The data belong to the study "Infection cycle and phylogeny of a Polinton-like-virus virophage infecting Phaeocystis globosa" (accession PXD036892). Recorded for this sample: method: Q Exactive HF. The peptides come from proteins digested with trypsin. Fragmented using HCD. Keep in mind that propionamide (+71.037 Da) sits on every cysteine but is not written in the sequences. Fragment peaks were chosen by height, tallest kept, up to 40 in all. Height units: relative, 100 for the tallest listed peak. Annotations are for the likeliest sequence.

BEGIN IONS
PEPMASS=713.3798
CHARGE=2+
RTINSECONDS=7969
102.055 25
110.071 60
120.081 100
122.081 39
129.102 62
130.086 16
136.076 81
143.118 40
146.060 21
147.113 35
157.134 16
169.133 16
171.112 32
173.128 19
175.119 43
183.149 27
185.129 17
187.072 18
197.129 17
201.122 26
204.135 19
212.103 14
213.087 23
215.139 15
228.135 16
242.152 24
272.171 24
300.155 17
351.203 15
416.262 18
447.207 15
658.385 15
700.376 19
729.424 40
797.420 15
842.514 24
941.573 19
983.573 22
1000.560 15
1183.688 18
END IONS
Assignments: y1 at 147.11, y2 at 204.14, y3 at 351.20, y1-H2O at 129.10, y1-NH3 at 130.09, Imm-F at 120.08, Imm-Y at 136.08
Candidate: YPNNFLVNLFGK, probability 0.90
Modifications: none
Molecular formula: C69H100N16O17
Matched intensity: 30%
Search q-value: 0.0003
Precursor neutral mass: 1424.745 Da
Order taken from the database: Y1-L9